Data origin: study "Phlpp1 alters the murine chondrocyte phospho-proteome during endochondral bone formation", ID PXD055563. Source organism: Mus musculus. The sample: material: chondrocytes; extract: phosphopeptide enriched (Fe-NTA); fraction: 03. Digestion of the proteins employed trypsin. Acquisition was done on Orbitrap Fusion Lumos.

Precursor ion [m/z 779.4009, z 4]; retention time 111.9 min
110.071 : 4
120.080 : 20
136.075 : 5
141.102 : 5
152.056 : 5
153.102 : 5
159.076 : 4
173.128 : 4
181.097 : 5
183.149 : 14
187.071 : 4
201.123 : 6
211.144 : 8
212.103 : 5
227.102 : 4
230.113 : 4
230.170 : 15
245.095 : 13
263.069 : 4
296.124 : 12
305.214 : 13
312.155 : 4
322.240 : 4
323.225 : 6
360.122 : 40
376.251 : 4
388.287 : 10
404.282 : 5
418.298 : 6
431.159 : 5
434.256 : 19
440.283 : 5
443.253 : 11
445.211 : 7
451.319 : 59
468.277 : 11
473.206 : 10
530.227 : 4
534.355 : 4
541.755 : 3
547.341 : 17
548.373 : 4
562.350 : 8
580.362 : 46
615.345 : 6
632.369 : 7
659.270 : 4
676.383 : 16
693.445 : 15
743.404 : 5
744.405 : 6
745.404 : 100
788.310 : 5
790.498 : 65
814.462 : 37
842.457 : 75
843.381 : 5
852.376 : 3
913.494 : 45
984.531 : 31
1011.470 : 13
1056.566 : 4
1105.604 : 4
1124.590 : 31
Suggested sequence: (tmtpro)-ELES(ph)PAAASLLAPM(ox)DLGEEPLEK(tmtpro) (prob. 99%)
Modified residues: a TMTpro tag on the N-terminus, phosphorylation on S4, oxidation on M14 and a TMTpro tag on K23 | Chemical formula: C121[13C]14H223N26[15N]4O48PS | Mass error: +0.1 ppm | Explained intensity: 71% | Cleavages seen: 10 of 22 | Source protein: Ectonucleotide pyrophosphatase/phosphodiesterase family member 1 (Enpp1, P06802) | Position in protein: 22-44 | Measured neutral mass: 3113.574 Da | Stretches of unproven order: P5-A6, A7-L16, G17-E19
Annotation:
110.071 : 4 = ?
120.080 : 20 = ?
136.075 : 5 = ?
141.102 : 5 = ?
152.056 : 5 = ?
153.102 : 5 = ?
159.076 : 4 = internal AS
173.128 : 4 = internal SL-CO
181.097 : 5 = ?
183.149 : 14 = internal PL-CO
187.071 : 4 = internal GE
201.123 : 6 = internal SL
211.144 : 8 = internal PL
212.103 : 5 = internal AAS-H2O
227.102 : 4 = internal EP
230.113 : 4 = internal AAS
230.170 : 15 = ?
245.095 : 13 = internal PM(ox)
263.069 : 4 = internal M(ox)D
296.124 : 12 = ?
305.214 : 13 = intact tag
312.155 : 4 = ?
322.240 : 4 = ?
323.225 : 6 = ?
360.122 : 40 = internal PM(ox)D
376.251 : 4 = ?
388.287 : 10 = ?
404.282 : 5 = ?
418.298 : 6 = ?
431.159 : 5 = internal APM(ox)D
434.256 : 19 = b1
440.283 : 5 = ?
443.253 : 11 = ?
445.211 : 7 = ?
451.319 : 59 = y1
468.277 : 11 = ?
473.206 : 10 = internal PM(ox)DL
530.227 : 4 = internal PM(ox)DLG
534.355 : 4 = ?
541.755 : 3 = ?
547.341 : 17 = b2
548.373 : 4 = ?
562.350 : 8 = y2-H2O
580.362 : 46 = y2
615.345 : 6 = ?
632.369 : 7 = ?
659.270 : 4 = internal PM(ox)DLGE
676.383 : 16 = b3
693.445 : 15 = y3
743.404 : 5 = ?
744.405 : 6 = ?
745.404 : 100 = b4-H3PO4
788.310 : 5 = ?
790.498 : 65 = y4
814.462 : 37 = ?
842.457 : 75 = b5-H3PO4
843.381 : 5 = b4
852.376 : 3 = ?
913.494 : 45 = b6-H3PO4
984.531 : 31 = b7-H3PO4
1011.470 : 13 = b6
1056.566 : 4 = ?
1105.604 : 4 = y7
1124.590 : 31 = ?